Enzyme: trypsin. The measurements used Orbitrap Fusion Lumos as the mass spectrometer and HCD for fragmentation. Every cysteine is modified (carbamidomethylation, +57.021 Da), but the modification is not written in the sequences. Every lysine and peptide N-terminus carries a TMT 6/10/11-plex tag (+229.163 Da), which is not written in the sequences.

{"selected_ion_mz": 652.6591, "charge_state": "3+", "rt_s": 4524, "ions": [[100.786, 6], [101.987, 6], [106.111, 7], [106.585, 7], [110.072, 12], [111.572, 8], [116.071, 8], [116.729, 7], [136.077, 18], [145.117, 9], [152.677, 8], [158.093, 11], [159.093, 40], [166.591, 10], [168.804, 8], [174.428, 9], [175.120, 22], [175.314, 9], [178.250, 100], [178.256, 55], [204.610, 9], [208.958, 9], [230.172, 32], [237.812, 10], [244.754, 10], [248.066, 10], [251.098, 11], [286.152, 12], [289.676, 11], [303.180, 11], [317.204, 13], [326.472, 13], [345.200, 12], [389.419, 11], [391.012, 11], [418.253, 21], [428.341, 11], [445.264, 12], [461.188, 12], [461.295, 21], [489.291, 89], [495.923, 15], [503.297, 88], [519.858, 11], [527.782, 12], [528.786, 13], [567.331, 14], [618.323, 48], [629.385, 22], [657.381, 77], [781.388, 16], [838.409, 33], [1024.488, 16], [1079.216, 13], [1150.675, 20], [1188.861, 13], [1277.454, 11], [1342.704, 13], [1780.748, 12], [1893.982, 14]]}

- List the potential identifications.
  STAPAM(ox)QWGYN(deam)SLQR - 0.99

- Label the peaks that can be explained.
  imm. Y 136.077
y1-NH3 158.093
imm. W 159.093
y1 175.120
cleaved tag 230.172
y2-NH3 286.152
y2 303.180
b1 317.204
b2 418.253
a3 461.295
b3 489.291
y4 503.297
y5 618.323
a5 629.385
b5 657.381
y6 781.388
y7 838.409
y8 1024.488

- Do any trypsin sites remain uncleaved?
  Missed sites: 0.